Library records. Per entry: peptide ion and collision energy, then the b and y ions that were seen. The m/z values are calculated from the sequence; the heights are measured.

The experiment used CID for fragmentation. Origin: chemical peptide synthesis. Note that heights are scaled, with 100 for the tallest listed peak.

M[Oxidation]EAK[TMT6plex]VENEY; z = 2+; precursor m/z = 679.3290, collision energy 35
[277.085,8] b2,
[311.124,4] y2,
[348.122,8] b3,
[353.194,3] b4^2,
[402.728,5] b5^2,
[425.167,16] y3,
[467.249,10] b6^2,
[524.271,32] b7^2,
[541.290,3] y7^2,
[554.209,13] y4,
[588.792,100] b8^2,
[605.811,2] y8^2,
[653.278,23] y5,
[705.380,36] b4,
[804.449,44] b5,
[933.491,44] b6,
[1010.536,18] y6,
[1047.534,12] b7,
[1081.573,17] y7

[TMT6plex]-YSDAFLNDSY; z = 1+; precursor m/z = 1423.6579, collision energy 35
[480.266,3] b2,
[595.292,42] b3,
[666.330,16] b4,
[813.398,32] b5,
[926.482,26] b6,
[1040.525,19] b7,
[1155.552,100] b8,
[1242.584,21] b9

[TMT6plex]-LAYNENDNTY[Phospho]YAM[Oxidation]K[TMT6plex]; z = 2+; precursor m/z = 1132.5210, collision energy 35
[343.254,3] b1,
[376.276,5] y1,
[414.291,4] b2,
[523.311,2] y2,
[577.355,5] b3,
[594.348,3] y3,
[691.398,6] b4,
[757.412,3] y4,
[820.440,7] b5,
[934.483,5] b6,
[1000.441,2] y5,
[1049.510,31] b7,
[1101.489,100] y6,
[1163.553,3] b8,
[1215.532,18] y7,
[1264.601,3] b9,
[1330.559,3] y8,
[1444.602,4] y9,
[1507.630,2] b10,
[1670.694,3] b11,
[1687.687,3] y11,
[1741.731,3] b12,
[1850.751,2] y12,
[1888.766,2] b13,
[1921.788,2] y13

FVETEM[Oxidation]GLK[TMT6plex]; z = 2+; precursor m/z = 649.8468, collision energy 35
[247.144,8] b2,
[347.212,3] y4^2,
[376.276,100] y1,
[411.733,3] y5^2,
[477.234,14] b4,
[489.360,22] y2,
[526.778,30] y7^2,
[546.381,43] y3,
[576.313,14] y8^2,
[606.277,22] b5,
[693.417,43] y4,
[753.312,11] b6,
[810.334,5] b7,
[822.459,16] y5,
[923.418,62] b8,
[1052.550,11] y7,
[1151.618,8] y8

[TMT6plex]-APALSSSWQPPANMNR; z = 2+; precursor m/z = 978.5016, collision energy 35
[301.207,11] b1,
[398.260,2] b2,
[420.202,2] y3,
[469.297,9] b3,
[534.245,3] y4,
[582.381,9] b4,
[605.282,2] y5,
[644.299,1] y11^2,
[669.413,9] b5,
[687.815,2] y12^2,
[702.335,10] y6,
[756.445,6] b6,
[799.388,100] y7,
[828.402,6] y15^2,
[843.477,9] b7,
[927.447,14] y8,
[1029.557,9] b8,
[1113.526,11] y9,
[1157.615,68] b9,
[1200.558,9] y10,
[1254.668,2] b10,
[1287.590,10] y11,
[1351.721,2] b11,
[1374.622,16] y12,
[1422.758,2] b12,
[1487.706,4] y13,
[1536.801,1] b13,
[1558.743,2] y14,
[1655.796,42] y15,
[1781.884,3] b15

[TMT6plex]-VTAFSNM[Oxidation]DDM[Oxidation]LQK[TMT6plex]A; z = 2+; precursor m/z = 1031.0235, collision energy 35
[329.239,22] b1,
[430.286,15] b2,
[447.313,27] y2,
[501.323,36] b3,
[575.371,15] y3,
[648.392,58] b4,
[663.815,1] y9^2,
[688.456,14] y4,
[707.331,8] y10^2,
[735.424,31] b5,
[780.865,5] y11^2,
[816.384,4] y12^2,
[835.491,81] y5,
[849.467,30] b6,
[866.908,9] y13^2,
[950.518,69] y6,
[986.500,100] b13^2,
[996.502,12] b7,
[1065.545,14] y7,
[1111.529,59] b8,
[1212.580,10] y8,
[1226.556,80] b9,
[1326.623,14] y9,
[1373.591,2] b10,
[1413.655,30] y10,
[1486.676,12] b11,
[1560.724,19] y11,
[1614.734,8] b12,
[1631.761,8] y12,
[1732.808,14] y13

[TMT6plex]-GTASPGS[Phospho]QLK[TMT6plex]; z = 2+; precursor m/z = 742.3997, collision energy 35
[287.192,4] b1,
[376.276,40] y1,
[388.239,12] b2,
[421.223,2] y5^2,
[459.276,34] b3,
[469.749,2] y6^2,
[489.360,13] y2,
[513.265,4] y7^2,
[546.308,100] b4,
[599.308,8] y9^2,
[617.418,54] y3,
[643.361,16] b5,
[700.383,11] b6,
[784.417,7] y4,
[841.438,31] y5,
[867.381,1] b7,
[938.491,68] y6,
[1025.523,12] y7,
[1096.560,5] y8,
[1108.524,15] b9,
[1197.608,3] y9

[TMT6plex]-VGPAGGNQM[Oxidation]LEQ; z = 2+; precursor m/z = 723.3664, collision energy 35
[276.119,20] y2,
[329.239,57] b1,
[386.260,20] b2,
[389.203,13] y3,
[483.313,2] b3,
[536.238,24] y4,
[554.350,61] b4,
[611.371,17] b5,
[664.297,20] y5,
[668.393,26] b6,
[778.340,7] y6,
[782.436,26] b7,
[835.361,11] y7,
[892.383,39] y8,
[910.494,46] b8,
[963.420,4] y9,
[1057.530,39] b9,
[1060.473,13] y10,
[1117.494,54] y11,
[1170.614,85] b10,
[1299.656,100] b11

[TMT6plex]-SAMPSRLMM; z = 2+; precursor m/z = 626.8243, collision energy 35
[317.202,20] b1,
[388.239,30] b2,
[430.237,80] b6^2,
[486.779,20] b7^2,
[519.280,100] b3,
[550.284,10] y4,
[552.299,90] b8^2,
[703.365,10] b5,
[734.369,60] y6,
[865.409,20] y7,
[936.446,30] y8

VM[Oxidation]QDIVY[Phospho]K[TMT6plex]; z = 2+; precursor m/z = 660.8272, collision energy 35
[247.111,9] b2,
[375.170,9] b3,
[376.276,29] y1,
[416.233,2] y4^2,
[473.746,3] y5^2,
[490.197,25] b4,
[537.775,27] y6^2,
[603.281,46] b5,
[611.293,16] y7^2,
[619.305,96] y2,
[702.349,23] b6,
[718.374,100] y3,
[831.458,41] y4,
[945.379,9] b7,
[946.485,27] y5,
[1074.543,4] y6